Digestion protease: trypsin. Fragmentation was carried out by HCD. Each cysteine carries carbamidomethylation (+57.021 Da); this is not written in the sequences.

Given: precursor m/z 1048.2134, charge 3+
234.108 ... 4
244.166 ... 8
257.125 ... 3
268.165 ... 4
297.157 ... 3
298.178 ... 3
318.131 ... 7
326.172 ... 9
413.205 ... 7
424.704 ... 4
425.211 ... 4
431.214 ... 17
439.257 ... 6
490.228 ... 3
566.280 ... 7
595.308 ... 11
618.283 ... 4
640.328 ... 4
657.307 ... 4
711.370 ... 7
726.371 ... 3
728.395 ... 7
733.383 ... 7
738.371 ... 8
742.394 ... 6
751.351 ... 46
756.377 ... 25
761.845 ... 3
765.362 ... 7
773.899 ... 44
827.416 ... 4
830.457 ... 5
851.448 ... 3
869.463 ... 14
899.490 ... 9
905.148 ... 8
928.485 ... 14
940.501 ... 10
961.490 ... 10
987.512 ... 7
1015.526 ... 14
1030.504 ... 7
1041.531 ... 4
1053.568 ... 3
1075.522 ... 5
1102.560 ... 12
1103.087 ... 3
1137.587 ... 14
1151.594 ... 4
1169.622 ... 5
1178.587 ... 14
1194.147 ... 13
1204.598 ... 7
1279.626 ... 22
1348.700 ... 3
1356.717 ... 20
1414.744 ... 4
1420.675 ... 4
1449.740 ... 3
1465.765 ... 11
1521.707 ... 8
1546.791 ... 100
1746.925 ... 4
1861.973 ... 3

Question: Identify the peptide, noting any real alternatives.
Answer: ITTDPEVLATQLNSLPGLTYSPHVYSTPK
Conf.: 99%

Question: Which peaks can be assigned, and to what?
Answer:
| m/z | ion |
|---|---|
| 1546.791 | y14 |
| 773.899 | y14²⁺ |
| 756.377 | b7 |
| 1279.626 | y11 |
| 1356.717 | y25²⁺ |
| 431.214 | b4 |
| 928.485 | y8 |
| 869.463 | b8 |
| 1137.587 | y21²⁺ |
| 1178.587 | y10 |
| 1015.526 | y9 |
| 1194.147 | y22²⁺ |
| 1465.765 | b14-H2O |
| 595.308 | y5 |
| 940.501 | b9 |
| 326.172 | PEV internal |
| 244.166 | y2 |
| 738.371 | b7-H2O |
| 318.131 | TTD internal |
| 413.205 | b4-H2O |
| 987.512 | y18²⁺ |
| 439.257 | PEVL internal |
| 830.457 | y15²⁺ |
| 1169.622 | b11 |
| 640.328 | y11²⁺ |
| 1151.594 | b11-H2O |
| 268.165 | LPG internal |
| 1746.925 | y16 |
| 1041.531 | b10 |
| 657.307 | b6 |
| 1449.740 | y13 |
| 851.448 | b8-H2O |
| 298.178 | b3-H2O |